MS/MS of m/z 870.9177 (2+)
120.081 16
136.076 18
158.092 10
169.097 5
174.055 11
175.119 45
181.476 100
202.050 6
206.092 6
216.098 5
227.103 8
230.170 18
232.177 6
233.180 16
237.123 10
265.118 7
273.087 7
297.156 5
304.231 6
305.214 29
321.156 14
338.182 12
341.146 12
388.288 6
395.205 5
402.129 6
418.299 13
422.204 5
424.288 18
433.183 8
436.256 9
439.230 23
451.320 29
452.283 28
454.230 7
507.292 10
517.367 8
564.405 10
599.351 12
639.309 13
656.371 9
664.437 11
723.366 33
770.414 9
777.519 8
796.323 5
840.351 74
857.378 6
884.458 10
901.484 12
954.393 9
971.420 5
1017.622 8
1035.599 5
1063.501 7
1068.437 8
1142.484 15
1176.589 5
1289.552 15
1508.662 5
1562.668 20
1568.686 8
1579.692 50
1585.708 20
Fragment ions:
- immonium F, 120.08
- immonium Y, 136.08
- y1-NH3, 158.09
- y1, 175.12
- int. TY-CO, 237.12
- int. TY, 265.12
- intact tag, 305.21
- y2-NH3, 321.16
- y2, 338.18
- y3-NH3, 422.20
- a1, 424.29
- int. FGNN, 433.18
- y3, 439.23
- b1, 452.28
- b2, 599.35
- y5, 639.31
- b3, 656.37
- b4, 770.41
- y6-NH3, 840.35
- y6, 857.38
- b5, 884.46
- y7-NH3, 954.39
- y7, 971.42
- y8-NH3, 1068.44
- y9, 1142.48
- y10, 1289.55
Candidate: [TMTpro]-FFGNNW[Dioxidation]AETYR
Probability correct: 0.90
PTMs: a TMTpro tag on the N-terminus and dioxidation on W6 | Mass error: -1.1 ppm | Explained intensity: 46% | Bond coverage: 9 of 10 | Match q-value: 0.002 | Species: Mus musculus | Observed mass: 1739.821 Da | Residues the ladder does not order: A7-E8

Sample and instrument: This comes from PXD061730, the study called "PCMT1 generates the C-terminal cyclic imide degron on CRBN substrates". Organisms in this study: Homo sapiens and Mus musculus. Recorded for this sample: run type: fraction series; material: hippocampus; tmt channels: wild type and Crbn knockout mice (4 each); fraction: 4. Proteolysis: trypsin. The measurements used Orbitrap Eclipse as the mass spectrometer and HCD for fragmentation.